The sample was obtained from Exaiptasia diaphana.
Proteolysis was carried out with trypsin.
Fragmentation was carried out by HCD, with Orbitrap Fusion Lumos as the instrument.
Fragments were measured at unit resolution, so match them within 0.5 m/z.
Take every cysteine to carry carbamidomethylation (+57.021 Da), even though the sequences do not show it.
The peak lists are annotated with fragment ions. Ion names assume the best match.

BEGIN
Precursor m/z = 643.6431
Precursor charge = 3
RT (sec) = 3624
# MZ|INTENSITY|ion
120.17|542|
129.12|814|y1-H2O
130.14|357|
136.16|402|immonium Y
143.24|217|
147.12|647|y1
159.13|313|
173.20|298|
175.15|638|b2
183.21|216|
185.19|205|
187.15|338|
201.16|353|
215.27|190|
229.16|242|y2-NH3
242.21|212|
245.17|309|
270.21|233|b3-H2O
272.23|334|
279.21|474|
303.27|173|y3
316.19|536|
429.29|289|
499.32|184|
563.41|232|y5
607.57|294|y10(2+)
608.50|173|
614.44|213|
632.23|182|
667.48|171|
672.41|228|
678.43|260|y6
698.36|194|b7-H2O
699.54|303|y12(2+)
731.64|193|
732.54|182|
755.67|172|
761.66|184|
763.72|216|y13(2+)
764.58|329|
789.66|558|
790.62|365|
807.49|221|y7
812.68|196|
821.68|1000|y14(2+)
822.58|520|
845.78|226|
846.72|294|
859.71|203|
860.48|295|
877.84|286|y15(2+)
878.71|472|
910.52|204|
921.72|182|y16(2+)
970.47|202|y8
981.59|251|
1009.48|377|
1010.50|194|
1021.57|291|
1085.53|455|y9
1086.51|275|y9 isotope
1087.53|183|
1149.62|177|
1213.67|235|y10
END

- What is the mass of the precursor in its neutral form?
  With 1.00728 as the proton mass, (m/z − 1.00728) × 3 = 1927.907 Da.

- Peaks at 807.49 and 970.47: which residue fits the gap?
  A residue mass of 163.06, that of tyrosine (Y), matches the observed gap of 162.98.

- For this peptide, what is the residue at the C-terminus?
  Lysine, i.e. K.

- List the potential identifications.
  SSIDEALKDYEDLM[Oxidation]GVK
Match confidence: confident

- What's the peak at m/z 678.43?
  For m/z 678.43, the assignment is y6: the last 6 residues (DLMGVK), charge 1+.

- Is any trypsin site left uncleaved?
  1 in total, after K8.